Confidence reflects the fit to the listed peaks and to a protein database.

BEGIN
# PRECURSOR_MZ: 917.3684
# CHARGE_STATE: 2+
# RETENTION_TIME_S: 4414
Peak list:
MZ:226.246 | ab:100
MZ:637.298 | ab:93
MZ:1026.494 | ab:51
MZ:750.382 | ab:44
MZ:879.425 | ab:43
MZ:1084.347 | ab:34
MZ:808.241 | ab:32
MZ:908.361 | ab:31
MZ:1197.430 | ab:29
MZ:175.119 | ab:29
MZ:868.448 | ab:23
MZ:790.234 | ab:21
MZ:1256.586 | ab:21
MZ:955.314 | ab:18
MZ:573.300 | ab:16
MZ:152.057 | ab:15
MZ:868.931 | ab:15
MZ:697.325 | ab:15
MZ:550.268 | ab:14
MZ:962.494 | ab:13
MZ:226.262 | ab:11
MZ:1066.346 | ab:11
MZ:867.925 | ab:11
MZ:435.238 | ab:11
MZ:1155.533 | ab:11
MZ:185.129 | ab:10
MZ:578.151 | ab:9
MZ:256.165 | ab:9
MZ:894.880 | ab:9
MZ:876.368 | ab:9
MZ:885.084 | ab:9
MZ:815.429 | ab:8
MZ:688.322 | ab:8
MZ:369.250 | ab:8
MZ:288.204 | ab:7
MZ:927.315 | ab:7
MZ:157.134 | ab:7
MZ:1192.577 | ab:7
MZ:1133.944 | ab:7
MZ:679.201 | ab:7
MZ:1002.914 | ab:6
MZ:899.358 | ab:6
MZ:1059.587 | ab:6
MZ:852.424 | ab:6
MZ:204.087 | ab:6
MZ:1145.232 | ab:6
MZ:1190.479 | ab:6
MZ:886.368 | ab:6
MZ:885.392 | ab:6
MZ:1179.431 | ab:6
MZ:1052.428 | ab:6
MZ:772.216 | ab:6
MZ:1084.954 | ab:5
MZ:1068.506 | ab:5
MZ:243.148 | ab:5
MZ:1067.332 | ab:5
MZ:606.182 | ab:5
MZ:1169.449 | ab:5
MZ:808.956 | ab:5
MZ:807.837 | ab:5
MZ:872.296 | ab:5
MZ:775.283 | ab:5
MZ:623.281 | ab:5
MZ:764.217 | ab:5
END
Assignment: DSSC[+47.9847]HTEFEISDM[+15.9949]LR
Confidence: good
PTMs: trioxidation on C4 and oxidation on M13
Molecular formula: C72H112N20O32S2
Calculated mass: 1832.7193 Da
Precursor error: +1.6 ppm
Share of listed intensity explained: 62%
Cleavages seen: 11 of 14
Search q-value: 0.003
Observed mass: 1832.722 Da
Residues whose order the peaks leave open: D1-C4
Explained peaks: 175.119 = y(1), 288.204 = y(2), 435.238 = y(3), 550.268 = y(4), 573.300 = y(5)-CH4SO, 578.151 = b(5), 637.298 = y(5), 679.201 = b(6), 688.322 = y(11)-H2O²⁺, 697.325 = y(11)²⁺, 750.382 = y(6), 790.234 = b(7)-H2O, 808.241 = b(7), 815.429 = y(7)-CH4SO, 879.425 = y(7), 908.361 = prec-H2O²⁺, 927.315 = a(8), 955.314 = b(8), 962.494 = y(8)-CH4SO, 1026.494 = y(8), 1066.346 = b(9)-H2O, 1084.347 = b(9), 1155.533 = y(9), 1169.449 = a(10), 1179.431 = b(10)-H2O, 1197.430 = b(10), 1256.586 = y(10)

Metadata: This sample is of Arabidopsis thaliana origin. The study tracks how the Arabidopsis phosphoproteome responds to abscisic acid over time in shoots and roots. Two-week-old wild-type Col-0 seedlings were treated with 50 µM ABA for 0, 15, 30 and 90 min, with three independent biological replicates per condition. Sample details: strain: Col-0; genotype: wild type; material: root; treatment: abscisic acid (ABA); dose: 50 µM; time: 0 min; extract: phosphopeptide enrichment (HAMMOC). Digest: trypsin. Mass spectrometer Q Exactive, fragmentation HCD.